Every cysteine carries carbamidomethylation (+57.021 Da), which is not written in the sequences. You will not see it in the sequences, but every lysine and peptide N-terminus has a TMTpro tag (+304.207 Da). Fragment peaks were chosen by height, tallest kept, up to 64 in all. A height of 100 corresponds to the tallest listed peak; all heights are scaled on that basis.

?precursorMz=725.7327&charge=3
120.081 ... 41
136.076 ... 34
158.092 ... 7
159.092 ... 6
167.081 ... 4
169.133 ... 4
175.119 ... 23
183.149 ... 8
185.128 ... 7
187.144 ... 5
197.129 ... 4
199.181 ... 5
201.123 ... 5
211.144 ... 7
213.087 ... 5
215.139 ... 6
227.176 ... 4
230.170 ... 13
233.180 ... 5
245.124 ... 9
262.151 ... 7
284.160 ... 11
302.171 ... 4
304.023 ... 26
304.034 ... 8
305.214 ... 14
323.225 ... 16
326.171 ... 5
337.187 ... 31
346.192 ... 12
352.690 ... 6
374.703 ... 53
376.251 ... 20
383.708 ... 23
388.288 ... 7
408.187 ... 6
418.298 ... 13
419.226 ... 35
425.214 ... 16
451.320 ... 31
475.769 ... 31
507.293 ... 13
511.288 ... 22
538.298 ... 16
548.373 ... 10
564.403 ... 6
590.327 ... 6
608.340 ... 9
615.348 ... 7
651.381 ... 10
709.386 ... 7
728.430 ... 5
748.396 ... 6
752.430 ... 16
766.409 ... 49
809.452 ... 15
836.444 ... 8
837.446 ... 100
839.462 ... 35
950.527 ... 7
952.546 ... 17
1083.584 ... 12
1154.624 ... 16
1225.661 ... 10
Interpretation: AMTTGAIAAMLSTILYSR
Confidence in the match: 99%
Elemental formula: C89[13C]7H164N22[15N]2O28S2 | Calculated monoisotopic mass: 2174.1764 Da | Mass error: -0.1 ppm | Explained intensity: 54% | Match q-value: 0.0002 | Taxon: Rattus norvegicus | Stretches of unproven order: none
Marked peaks: immonium Y = 136.076, y1-NH3 = 158.092, y1 = 175.119, AI internal = 185.128, TI-CO internal = 187.144, TI-H2O internal = 197.129, IL-CO internal = 199.181, LS internal = 201.123, TI internal = 215.139, IL internal = 227.176, y2-NH3 = 245.124, y2 = 262.151, LST-H2O internal = 284.160, LST internal = 302.171, tag ion = 305.214, b1 = 376.251, y3-NH3 = 408.187, y3 = 425.214, b2 = 507.293, y4 = 538.298, b3-H2O = 590.327, b3 = 608.340, y5 = 651.381, b4 = 709.386, b5-H2O = 748.396, y6 = 752.430, b5 = 766.409, a6 = 809.452, b6 = 837.446, y7 = 839.462, b7 = 950.527, y8 = 952.546, y9 = 1083.584, y10 = 1154.624, y11 = 1225.661

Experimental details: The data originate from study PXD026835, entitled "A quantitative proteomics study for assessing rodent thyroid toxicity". Origin (species): Rattus norvegicus. Conditions of this sample: strain: Wistar (RjHan:WI), male; material: liver; fraction: 1. Digestion: trypsin. Spectra were acquired by HCD fragmentation; the instrument was Q Exactive HF.